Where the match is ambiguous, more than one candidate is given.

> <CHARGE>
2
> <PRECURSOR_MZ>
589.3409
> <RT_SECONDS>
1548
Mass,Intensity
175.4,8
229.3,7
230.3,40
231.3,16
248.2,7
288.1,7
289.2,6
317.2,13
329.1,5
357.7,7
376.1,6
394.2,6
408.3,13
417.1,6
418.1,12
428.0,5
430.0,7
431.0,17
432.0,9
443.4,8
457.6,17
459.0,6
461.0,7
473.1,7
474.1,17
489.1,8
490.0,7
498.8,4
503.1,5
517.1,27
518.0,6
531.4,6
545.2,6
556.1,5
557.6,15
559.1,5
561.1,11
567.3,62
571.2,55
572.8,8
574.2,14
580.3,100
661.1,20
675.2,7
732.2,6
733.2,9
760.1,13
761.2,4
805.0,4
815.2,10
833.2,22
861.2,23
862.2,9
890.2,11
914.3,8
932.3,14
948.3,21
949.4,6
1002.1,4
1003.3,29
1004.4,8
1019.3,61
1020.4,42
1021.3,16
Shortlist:
#1 [+229.1629]-STVASGTVAR | 0.99
Modifications: a TMT 6/10/11-plex tag on the N-terminus
Theoretical neutral mass: 1176.6665 Da
Explained intensity: 37%
Protein's organism: Homo sapiens
Observed mass: 1176.667 Da
Specificity: one end was not made by the enzyme
Residues whose order the peaks leave open: A4-S5
Labelled peaks:
m/z 418.1: b2
m/z 428.0: y4-H2O
m/z 431.0: y9^2
m/z 489.1: a3
m/z 503.1: y5
m/z 517.1: b3
m/z 518.0: b3 M+1
m/z 580.3: precursor-H2O^2
m/z 661.1: y7
m/z 675.2: b5
m/z 732.2: b6
m/z 760.1: y8
m/z 761.2: y8 M+1
m/z 815.2: b7-H2O
m/z 833.2: b7
m/z 861.2: y9
m/z 862.2: y9 M+1
m/z 914.3: b8-H2O
m/z 932.3: b8
m/z 1003.3: b9
m/z 1004.4: b9 M+1

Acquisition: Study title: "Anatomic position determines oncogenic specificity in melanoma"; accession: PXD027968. Organism(s): Homo sapiens. Recorded for this sample: strain: WM3918; material: melanoma cells; genotype: CRKL overexpression; extract: anti-V5 immunoprecipitation; multiplexed groups: V5-tagged CRKL bait (6 replicates) and untagged CRKL control (5 replicates). Cleavage enzyme: trypsin. Instrument = Orbitrap Fusion Lumos; fragmentation = CID. Expect fragment mass errors of up to 0.5 m/z.